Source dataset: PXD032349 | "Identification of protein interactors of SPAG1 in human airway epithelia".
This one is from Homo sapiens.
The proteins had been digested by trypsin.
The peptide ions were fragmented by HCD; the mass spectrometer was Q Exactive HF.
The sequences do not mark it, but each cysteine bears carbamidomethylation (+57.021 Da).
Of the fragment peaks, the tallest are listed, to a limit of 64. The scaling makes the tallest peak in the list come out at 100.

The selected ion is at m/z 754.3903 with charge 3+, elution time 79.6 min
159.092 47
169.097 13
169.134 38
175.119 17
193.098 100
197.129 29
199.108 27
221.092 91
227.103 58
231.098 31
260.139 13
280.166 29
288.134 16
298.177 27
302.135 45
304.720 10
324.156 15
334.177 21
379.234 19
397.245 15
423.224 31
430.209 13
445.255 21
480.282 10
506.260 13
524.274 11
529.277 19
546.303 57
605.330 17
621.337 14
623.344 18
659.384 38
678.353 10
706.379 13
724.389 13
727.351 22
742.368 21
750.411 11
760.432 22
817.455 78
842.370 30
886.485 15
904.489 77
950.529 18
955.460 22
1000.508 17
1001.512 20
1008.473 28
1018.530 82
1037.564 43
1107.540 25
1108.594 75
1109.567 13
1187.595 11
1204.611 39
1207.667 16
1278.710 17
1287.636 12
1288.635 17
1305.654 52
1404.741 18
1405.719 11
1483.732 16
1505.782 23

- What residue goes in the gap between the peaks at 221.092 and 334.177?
  The spacing of 113.085 matches leucine or isoleucine (L/I), whose residue mass is 113.084.

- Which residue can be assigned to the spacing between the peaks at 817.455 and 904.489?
  Gap 87.034: serine (S), residue mass 87.032.

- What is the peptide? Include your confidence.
  * GYLPEPVTVTWNSGTLTNGVR (very high)

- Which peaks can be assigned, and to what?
  159.092 (imm(W)); 169.134 (internal PV-28); 175.119 (y1); 193.098 (a2); 197.129 (internal PV); 199.108 (internal PE-28); 221.092 (b2); 227.103 (internal PE); 260.139 (internal TW-28); 280.166 (internal PVT-18); 288.134 (internal TW); 298.177 (internal PVT); 324.156 (internal PEP); 334.177 (b3); 397.245 (internal PVTV); 423.224 (internal PEPV); 445.255 (y4); 524.274 (internal PEPVT); 529.277 (y5-17); 546.303 (y5); 623.344 (internal PEPVTV); 659.384 (y6); 760.432 (y7); 817.455 (y8); 886.485 (y9-18); 904.489 (y9); 1000.508 (y10-18); 1001.512 (y10-17); 1018.530 (y10); 1187.595 (y11-17); 1204.611 (y11); 1287.636 (y12-18); 1288.635 (y12-17); 1305.654 (y12); 1404.741 (y13); 1483.732 (b14-18); 1505.782 (y14)

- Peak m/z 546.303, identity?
  m/z 546.303 = y5; the last 5 residues (TNGVR), charge 1+.

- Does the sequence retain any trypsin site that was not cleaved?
  None.

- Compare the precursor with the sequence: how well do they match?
  Error in ppm: +0.1 (calculated m/z 754.3902).

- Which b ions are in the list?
  b2 and b3.